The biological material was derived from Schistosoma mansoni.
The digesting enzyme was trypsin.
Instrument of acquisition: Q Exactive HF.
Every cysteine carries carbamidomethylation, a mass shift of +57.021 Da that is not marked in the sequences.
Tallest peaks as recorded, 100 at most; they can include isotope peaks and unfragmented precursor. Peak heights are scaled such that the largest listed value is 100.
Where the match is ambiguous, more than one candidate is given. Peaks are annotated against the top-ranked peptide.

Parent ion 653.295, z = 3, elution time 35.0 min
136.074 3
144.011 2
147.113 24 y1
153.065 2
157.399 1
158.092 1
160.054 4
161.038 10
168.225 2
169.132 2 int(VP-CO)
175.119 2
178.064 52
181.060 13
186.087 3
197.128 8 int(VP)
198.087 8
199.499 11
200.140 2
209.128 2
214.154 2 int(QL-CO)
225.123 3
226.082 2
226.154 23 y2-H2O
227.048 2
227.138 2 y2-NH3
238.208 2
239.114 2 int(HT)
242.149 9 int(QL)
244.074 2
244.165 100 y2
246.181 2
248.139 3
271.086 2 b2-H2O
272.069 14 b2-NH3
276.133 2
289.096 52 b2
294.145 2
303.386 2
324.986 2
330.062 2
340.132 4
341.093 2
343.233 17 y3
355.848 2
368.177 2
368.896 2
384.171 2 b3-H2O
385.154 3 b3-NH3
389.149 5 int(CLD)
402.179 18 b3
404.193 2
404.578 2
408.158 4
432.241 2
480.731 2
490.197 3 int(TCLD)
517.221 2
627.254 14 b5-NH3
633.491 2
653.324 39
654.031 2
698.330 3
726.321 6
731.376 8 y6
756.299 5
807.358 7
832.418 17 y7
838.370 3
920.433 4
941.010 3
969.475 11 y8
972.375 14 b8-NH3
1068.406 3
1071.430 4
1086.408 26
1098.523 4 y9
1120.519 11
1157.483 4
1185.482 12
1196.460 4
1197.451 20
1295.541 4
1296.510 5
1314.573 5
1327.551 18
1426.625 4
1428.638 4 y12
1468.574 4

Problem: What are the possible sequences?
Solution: CQLQNSEEHTCLDVPK
Probability correct: 99%
Competing matches: n/a